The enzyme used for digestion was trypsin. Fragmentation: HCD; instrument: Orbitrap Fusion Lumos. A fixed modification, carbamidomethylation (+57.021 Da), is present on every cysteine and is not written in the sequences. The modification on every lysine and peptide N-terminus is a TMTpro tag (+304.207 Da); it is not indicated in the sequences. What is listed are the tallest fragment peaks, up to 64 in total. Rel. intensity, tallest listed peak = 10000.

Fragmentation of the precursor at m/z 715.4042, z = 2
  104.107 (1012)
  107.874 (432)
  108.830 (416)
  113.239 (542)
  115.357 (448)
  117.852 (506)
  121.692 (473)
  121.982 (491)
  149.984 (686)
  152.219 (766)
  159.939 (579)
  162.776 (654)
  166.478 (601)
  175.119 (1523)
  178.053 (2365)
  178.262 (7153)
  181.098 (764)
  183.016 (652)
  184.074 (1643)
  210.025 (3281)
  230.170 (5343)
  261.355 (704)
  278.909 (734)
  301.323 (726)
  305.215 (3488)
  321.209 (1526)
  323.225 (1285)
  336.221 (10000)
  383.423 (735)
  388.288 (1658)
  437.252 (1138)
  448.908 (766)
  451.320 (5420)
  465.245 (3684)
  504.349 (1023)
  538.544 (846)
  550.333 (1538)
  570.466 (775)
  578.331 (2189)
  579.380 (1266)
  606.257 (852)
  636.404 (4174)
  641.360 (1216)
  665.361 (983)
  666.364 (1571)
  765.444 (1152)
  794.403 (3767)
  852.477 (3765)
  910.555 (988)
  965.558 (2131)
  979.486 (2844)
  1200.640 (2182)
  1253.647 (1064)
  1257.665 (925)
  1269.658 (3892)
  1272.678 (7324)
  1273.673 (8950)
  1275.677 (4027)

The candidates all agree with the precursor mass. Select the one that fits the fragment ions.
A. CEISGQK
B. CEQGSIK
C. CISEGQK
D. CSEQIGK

Choose C, CISEGQK. The number of matched b and y ions is 7 for A, 4 for B, 11 for C and 4 for D.

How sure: 0.99
Interpreted peaks: 451.32 (y1) | 579.38 (y2) | 636.40 (y3) | 765.44 (y4) | 852.48 (y5) | 965.56 (y6) | 465.25 (b1) | 578.33 (b2) | 665.36 (b3) | 794.40 (b4) | 979.49 (b6) | 437.25 (a1) | 550.33 (a2) | 305.22 (tag ion)